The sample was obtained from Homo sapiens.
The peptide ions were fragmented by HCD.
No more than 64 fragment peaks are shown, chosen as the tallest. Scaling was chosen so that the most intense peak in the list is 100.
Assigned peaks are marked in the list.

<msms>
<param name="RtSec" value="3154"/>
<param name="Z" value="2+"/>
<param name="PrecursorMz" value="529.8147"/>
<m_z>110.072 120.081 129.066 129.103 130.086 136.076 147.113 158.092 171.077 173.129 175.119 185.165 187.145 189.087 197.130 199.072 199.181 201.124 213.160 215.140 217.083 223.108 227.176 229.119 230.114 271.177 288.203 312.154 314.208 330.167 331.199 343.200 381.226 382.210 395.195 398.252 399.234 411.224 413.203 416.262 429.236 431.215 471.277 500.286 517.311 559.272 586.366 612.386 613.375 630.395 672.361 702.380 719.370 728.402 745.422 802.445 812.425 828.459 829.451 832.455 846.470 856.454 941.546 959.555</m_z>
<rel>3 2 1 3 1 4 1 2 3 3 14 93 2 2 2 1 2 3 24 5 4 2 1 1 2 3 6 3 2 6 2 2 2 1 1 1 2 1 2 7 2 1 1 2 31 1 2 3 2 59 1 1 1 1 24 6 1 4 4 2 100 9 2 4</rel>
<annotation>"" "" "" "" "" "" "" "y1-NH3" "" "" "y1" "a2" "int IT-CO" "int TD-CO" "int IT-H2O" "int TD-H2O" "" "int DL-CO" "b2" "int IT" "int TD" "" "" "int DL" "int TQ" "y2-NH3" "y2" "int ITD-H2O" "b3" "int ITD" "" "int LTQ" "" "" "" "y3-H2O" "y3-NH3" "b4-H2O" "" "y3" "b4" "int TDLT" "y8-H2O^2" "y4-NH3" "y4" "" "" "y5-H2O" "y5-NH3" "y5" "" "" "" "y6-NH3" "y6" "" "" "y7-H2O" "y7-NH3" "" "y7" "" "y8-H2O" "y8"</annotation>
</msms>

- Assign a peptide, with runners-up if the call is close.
    VITDLTQLR | 0.99

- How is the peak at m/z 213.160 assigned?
  The ion b2 gives the peak at m/z 213.160; it corresponds to the first 2 residues (VI), charge 1+.

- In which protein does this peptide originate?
  Interleukin-1 receptor-associated kinase-like 2 (IRAK2, O43187), residues 35 to 43.

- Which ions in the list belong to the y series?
  y1, y2, y3, y4, y5, y6, y7 and y8.

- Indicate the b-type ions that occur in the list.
  b2, b3 and b4.